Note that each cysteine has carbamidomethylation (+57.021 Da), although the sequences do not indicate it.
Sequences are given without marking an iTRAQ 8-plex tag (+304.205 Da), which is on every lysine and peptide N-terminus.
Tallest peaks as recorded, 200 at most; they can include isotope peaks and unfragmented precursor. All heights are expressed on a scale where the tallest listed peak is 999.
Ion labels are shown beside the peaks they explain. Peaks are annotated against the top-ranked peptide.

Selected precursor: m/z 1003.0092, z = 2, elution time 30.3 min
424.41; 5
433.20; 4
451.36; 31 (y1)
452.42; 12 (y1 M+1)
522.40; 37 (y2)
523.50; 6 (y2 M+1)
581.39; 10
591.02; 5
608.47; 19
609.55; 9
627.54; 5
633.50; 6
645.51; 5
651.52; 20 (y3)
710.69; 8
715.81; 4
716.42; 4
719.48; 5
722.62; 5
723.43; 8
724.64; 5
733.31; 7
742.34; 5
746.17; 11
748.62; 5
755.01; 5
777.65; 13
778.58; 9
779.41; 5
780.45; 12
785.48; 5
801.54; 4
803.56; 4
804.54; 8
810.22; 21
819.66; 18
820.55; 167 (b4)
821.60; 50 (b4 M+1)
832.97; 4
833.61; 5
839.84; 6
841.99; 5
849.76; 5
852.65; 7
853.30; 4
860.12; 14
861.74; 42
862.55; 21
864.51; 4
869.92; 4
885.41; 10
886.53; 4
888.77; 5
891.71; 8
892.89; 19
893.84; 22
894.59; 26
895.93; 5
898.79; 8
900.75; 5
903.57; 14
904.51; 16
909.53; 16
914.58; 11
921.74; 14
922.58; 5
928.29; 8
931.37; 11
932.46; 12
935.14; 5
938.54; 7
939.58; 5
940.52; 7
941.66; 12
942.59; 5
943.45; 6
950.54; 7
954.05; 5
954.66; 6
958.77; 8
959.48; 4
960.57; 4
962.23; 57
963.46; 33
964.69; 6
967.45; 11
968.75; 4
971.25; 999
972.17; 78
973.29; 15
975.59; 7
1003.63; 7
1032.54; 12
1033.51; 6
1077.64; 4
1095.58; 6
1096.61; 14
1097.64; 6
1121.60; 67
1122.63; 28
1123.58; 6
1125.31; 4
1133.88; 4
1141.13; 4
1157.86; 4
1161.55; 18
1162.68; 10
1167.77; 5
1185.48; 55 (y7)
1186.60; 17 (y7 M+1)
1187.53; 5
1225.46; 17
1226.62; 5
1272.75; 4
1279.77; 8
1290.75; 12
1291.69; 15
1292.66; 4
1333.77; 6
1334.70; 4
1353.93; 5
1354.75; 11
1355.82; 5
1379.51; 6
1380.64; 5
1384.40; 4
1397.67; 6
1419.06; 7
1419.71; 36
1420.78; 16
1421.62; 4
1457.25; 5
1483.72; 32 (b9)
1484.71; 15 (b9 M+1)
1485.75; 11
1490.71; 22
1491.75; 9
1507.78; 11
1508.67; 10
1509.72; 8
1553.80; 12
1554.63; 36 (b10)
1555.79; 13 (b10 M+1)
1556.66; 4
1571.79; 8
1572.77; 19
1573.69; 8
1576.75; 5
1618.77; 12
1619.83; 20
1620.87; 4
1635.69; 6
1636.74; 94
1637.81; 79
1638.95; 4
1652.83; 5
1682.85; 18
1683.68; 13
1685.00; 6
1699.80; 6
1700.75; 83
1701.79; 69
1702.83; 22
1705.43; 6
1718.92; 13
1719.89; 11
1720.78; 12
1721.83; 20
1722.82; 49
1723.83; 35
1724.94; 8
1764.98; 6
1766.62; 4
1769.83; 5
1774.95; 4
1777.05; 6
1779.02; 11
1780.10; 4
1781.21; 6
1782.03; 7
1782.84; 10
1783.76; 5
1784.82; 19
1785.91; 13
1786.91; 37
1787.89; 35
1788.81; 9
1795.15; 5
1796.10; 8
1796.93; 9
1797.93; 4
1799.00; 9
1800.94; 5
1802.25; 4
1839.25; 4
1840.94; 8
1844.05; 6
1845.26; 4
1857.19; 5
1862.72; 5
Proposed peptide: FRPDM[Oxidation]EEEEAK (prob. 0.90)
Molecular formula: C72[13C]14H137N21[15N]2O29S | Calculated monoisotopic mass: 2004.0084 Da | Precursor error: -2.3 ppm | Bonds covered: 4 of 10 | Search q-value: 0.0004

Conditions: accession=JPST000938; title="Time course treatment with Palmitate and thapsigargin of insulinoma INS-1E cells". Source species: Rattus rattus. Sample details: material: INS-1E insulinoma cells; strain: INS-1E. Protease: trypsin. Instrument: LTQ Orbitrap Velos, CID. Fragment masses are of low resolution, good to about 0.5 m/z.